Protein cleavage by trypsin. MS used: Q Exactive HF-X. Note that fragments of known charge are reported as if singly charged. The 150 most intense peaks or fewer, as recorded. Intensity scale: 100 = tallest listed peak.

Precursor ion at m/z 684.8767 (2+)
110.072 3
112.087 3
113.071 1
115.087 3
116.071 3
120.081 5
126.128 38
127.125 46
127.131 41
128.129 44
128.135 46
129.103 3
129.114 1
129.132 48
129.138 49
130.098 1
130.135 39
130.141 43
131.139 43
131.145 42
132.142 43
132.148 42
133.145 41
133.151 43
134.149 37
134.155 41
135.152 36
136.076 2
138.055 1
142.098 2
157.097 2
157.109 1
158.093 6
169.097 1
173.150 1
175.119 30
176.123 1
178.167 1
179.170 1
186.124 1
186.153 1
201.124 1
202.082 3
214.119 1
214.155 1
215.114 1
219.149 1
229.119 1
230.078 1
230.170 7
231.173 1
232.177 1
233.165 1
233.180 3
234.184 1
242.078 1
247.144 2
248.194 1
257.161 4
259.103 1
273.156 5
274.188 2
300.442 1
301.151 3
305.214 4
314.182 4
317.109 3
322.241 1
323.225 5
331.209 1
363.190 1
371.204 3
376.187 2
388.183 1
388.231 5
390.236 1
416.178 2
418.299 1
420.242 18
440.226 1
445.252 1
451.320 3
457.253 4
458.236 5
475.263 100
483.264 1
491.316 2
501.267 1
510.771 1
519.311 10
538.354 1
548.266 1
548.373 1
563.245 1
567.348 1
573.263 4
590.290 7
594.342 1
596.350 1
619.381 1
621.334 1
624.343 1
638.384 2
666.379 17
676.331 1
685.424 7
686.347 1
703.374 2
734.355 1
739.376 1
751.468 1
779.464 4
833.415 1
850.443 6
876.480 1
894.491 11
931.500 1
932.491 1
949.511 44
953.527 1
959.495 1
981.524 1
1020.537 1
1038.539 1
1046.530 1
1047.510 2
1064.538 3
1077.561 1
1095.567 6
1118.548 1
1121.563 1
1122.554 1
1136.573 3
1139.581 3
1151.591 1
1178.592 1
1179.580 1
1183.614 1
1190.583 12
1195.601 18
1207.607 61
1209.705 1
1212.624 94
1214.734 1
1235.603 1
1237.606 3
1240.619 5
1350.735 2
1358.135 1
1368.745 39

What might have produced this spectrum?
[TMTpro]-DVFIDSGGVR
Confidence: very high

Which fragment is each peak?
R-NH3 immonium = 112.087; F immonium = 120.081; reporter = 126.128; reporter = 127.125; reporter = 127.131; reporter = 128.129; reporter = 128.135; internal GV-CO = 129.103; R immonium = 129.114; reporter = 129.132; reporter = 129.138; reporter = 130.135; reporter = 130.141; reporter = 131.139; reporter = 131.145; reporter = 132.142; reporter = 132.148; reporter = 133.145; reporter = 133.151; reporter = 134.149; reporter = 134.155; reporter = 135.152; internal GV = 157.097; y1-H2O = 157.109; y1-NH3 = 158.093; y1 = 175.119; y1 M+1 = 176.123; internal ID-CO = 201.124; internal SGG = 202.082; internal GGV = 214.119; internal VF-CO = 219.149; internal ID = 229.119; internal VF = 247.144; y2-NH3 = 257.161; y2 = 274.188; internal SGGV = 301.151; tag ion = 305.214; y3-NH3 = 314.182; internal DSGG = 317.109; y3 = 331.209; y4-NH3 = 371.204; internal FID = 376.187; y4 = 388.231; b1 = 420.242; y5-H2O = 457.253; y5-NH3 = 458.236; y5 = 475.263; a2 = 491.316; b2 = 519.311; y6-NH3 = 573.263; y6 = 590.290; a3 = 638.384; b3 = 666.379; y7 = 703.374; a4 = 751.468; b4 = 779.464; y8-NH3 = 833.415; y8 = 850.443; b5-H2O = 876.480; b5 = 894.491; y9-H2O = 931.500; y9-NH3 = 932.491; y9 = 949.511; a6 = 953.527; b6 = 981.524; b7-H2O = 1020.537; b7 = 1038.539; b8-H2O = 1077.561; b8 = 1095.567; parent = 1368.745

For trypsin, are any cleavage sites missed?
No.

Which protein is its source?
Queuosine 5'-phosphate N-glycosylase/hydrolase (QNG1, Q5T6V5), residues 20 to 29.

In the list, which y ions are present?
y1, y2, y3, y4, y5, y6, y7, y8 and y9.

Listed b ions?
b1, b2, b3, b4, b5, b6, b7 and b8.